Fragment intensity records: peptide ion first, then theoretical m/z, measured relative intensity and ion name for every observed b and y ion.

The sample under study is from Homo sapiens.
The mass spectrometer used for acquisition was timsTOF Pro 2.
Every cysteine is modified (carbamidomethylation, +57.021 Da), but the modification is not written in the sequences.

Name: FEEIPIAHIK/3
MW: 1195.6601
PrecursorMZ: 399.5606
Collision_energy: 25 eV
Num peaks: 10
260.197 66 y2
277.118 75 b2
339.719 68 y6++
397.256 30 y3
406.161 52 b3
468.293 56 y4
519.245 48 b4
581.377 52 y5
678.430 100 y6
791.514 36 y7

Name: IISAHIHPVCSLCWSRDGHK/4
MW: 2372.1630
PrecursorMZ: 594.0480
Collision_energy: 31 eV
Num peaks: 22
227.175 56 b2
341.193 80 y3
350.180 38 y6++
443.220 35 y7++
522.303 42 b5
579.777 64 y9++
623.293 54 y10++
635.388 35 b6
699.353 23 y6
703.309 51 y11++
752.843 64 y12++
772.446 30 b7
801.369 34 y13++
869.899 100 y14++
885.433 40 y7
926.441 52 y15++
959.482 26 b16++
994.970 36 y16++
1030.489 17 y17++
1045.463 31 y8
1128.598 17 b10
1158.547 23 y9

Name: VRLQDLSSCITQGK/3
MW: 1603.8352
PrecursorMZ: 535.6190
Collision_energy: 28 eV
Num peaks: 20
332.193 41 y3
353.681 20 y6++
369.261 21 b3
397.197 16 y7++
406.735 27 b7++
433.241 48 y4
440.713 27 y8++
497.319 33 b4
530.266 33 b9++
546.325 44 y5
586.808 2 b10++
612.346 100 b5
637.332 27 b11++
706.355 15 y6
725.430 27 b6
793.387 31 y7
812.462 15 b7
880.419 27 y8
899.495 6 b8
993.503 9 y9

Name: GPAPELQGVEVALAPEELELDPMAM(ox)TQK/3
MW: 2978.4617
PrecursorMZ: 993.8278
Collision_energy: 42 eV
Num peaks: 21
226.119 43 b3
376.219 80 y3
452.214 64 b5
565.298 69 b6
646.815 73 y11++
693.357 55 b7
725.332 13 y6
750.378 52 b8
822.385 45 y7
824.384 66 y14++
849.446 63 b9
937.412 76 y8
978.489 58 b10
1050.496 100 y9
1077.557 71 b11
1144.063 96 y21++
1148.595 28 b12
1179.538 36 y10
1261.679 38 b13
1292.622 26 y11
1332.716 48 b14

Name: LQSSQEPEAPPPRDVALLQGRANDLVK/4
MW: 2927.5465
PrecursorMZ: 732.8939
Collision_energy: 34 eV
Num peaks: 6
673.315 73 b6
815.473 84 y7
883.008 10 y16++
980.060 100 y18++
1113.637 8 y10
1128.627 98 y21++

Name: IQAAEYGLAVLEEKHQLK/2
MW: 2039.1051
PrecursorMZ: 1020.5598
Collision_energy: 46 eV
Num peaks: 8
384.224 81 b4
653.409 84 y5
782.452 49 y6
846.436 90 b8
911.495 86 y7
917.473 74 b9
1194.684 100 y10
1364.790 68 y12

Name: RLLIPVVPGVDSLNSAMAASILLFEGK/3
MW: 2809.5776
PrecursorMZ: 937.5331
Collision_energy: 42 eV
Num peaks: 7
593.329 67 y5
791.550 93 b7
906.529 44 y8
945.624 43 b9
977.567 18 y9
1158.119 100 y23++
1451.756 8 y14

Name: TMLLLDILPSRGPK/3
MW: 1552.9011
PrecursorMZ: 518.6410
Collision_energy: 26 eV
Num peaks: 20
233.095 43 b2
321.190 60 y6++
346.180 26 b3
434.274 9 y8++
457.288 30 y4
491.788 42 y9++
544.320 20 y5
548.330 89 y10++
572.348 27 b5
604.872 60 y11++
641.373 85 y6
661.414 100 y12++
687.375 40 b6
726.934 60 y13++
754.457 35 y7
800.459 28 b7
867.541 33 y8
982.568 40 y9
1095.652 25 y10
1208.736 4 y11